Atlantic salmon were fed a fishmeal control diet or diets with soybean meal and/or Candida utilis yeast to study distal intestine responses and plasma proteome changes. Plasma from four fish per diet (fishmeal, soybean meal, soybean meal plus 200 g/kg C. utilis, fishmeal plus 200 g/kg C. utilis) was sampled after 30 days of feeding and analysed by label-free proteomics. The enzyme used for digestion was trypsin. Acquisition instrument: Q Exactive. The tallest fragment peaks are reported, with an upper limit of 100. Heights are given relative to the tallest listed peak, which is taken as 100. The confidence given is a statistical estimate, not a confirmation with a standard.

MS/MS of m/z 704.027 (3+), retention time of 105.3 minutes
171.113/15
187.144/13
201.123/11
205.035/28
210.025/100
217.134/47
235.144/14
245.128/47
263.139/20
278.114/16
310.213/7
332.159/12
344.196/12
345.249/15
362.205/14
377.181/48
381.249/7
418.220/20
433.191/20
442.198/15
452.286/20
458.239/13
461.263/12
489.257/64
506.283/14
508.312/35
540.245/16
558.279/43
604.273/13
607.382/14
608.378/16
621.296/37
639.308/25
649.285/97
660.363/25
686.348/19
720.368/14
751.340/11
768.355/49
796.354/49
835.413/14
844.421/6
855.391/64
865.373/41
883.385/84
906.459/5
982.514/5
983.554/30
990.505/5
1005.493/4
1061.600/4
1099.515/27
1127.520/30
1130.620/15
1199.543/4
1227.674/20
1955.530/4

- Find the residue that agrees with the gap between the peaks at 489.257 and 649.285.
  A difference of 160.028 is observed; it matches cysteine (C) with carbamidomethylation, residue mass 160.031.

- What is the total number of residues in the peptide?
  Residue count: 17.

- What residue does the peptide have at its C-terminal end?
  The residue is lysine (K).

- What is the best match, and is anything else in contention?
  RNFAC[Carbamidomethyl]FSPFVNYVYVVK (prob. 99%)

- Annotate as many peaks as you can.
  235.144,int. YV-CO
245.128,b4++
263.139,int. YV
278.114,int. NY
332.159,int. FSP
344.196,int. PFV
345.249,y3
362.205,int. VYV
377.181,int. VNY
418.220,b3
433.191,b7-H2O++
442.198,b7++
458.239,int. PFVN
461.263,a4
489.257,b4
508.312,y4
540.245,int. NYVY
607.382,y5
621.296,a5
649.285,b5
720.368,int. PFVNYV
768.355,a6
796.354,b6
855.391,a7
865.373,b7-H2O
883.385,b7
983.554,y8
1099.515,a9
1127.520,b9
1130.620,y9
1227.674,y10

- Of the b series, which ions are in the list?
  b3, b4, b5, b6, b7 and b9.